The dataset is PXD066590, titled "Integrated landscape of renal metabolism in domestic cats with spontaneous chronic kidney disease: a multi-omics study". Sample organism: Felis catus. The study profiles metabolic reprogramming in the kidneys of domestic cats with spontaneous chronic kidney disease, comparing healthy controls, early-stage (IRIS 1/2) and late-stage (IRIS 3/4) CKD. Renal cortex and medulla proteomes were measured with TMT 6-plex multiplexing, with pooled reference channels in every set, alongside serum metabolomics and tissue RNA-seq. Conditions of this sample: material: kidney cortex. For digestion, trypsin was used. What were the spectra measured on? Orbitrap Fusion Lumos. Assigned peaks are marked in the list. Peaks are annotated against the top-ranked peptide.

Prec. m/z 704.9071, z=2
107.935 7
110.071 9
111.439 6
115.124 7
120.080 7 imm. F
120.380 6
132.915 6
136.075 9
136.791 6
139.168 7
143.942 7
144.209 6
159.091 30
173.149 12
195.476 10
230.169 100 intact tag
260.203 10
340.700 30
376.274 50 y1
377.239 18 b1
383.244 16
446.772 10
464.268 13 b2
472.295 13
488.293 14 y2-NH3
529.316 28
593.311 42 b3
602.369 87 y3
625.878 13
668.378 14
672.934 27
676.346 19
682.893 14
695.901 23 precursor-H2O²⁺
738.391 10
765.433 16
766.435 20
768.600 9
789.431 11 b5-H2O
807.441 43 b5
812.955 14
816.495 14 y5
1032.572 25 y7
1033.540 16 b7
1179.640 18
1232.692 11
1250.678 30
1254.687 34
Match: (+229.16)-FSELTPEK(+229.16)
Est. probability: 0.98
PTMs: a TMT 6/10/11-plex tag on the N-terminus and a TMT 6/10/11-plex tag on K8; Chemical formula: C59[13C]8H107N11[15N]2O19; Precursor error: -1.3 ppm; Explained intensity: 49%; Bond coverage: 5 of 7; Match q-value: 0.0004; Neutral mass: 1407.800 Da